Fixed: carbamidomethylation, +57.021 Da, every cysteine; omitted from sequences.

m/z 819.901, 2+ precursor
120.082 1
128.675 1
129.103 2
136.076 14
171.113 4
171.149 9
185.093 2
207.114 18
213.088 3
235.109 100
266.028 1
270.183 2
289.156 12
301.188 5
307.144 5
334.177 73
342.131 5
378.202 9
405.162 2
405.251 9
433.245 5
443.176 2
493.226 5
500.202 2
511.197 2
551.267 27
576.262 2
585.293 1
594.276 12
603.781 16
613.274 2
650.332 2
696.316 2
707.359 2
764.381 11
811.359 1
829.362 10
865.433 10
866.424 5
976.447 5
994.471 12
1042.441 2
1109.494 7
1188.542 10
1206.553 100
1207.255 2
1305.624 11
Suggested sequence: YAVVPDETGLTDGSSK
Probability: 0.99
Mods: none
Chemical formula: C70H111N17O28
Monoisotopic mass: 1637.7784 Da
Backbone bonds with an ion: 11 of 15
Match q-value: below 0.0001
Protein's organism: Arabidopsis thaliana
Stretches of unproven order: Y1-A2, G13-K16
Identified fragments: {"b2": 235.109, "y12": 1206.553, "b3": 334.177, "a2": 207.114, "y12^2": 603.781, "imm. Y": 136.076, "y6": 594.276, "y10": 994.471, "y8": 764.381, "y13": 1305.624, "y9": 865.433, "y12-H2O": 1188.542, "a4": 405.251, "y4": 378.202, "y11": 1109.494, "int(PDE)": 342.131, "b4": 433.245, "y5": 493.226, "int(AV)": 171.113, "int(PD)": 213.088, "int(PDET)": 443.176, "y7": 707.359, "int(AVV)": 270.183, "y6-H2O": 576.262, "y1-H2O": 129.103, "int(PD-CO)": 185.093, "int(PDETG)": 500.202}

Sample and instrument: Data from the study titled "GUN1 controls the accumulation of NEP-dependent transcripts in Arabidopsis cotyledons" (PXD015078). Species: Arabidopsis thaliana. Sample conditions: strain: Col-0; genotype: wild type; material: seedlings (cotyledons); treatment: lincomycin; time: 6 days after sowing; extract: soluble protein fraction. The protein sample was treated with trypsin for digestion. The experiment used Q Exactive as its mass spectrometer.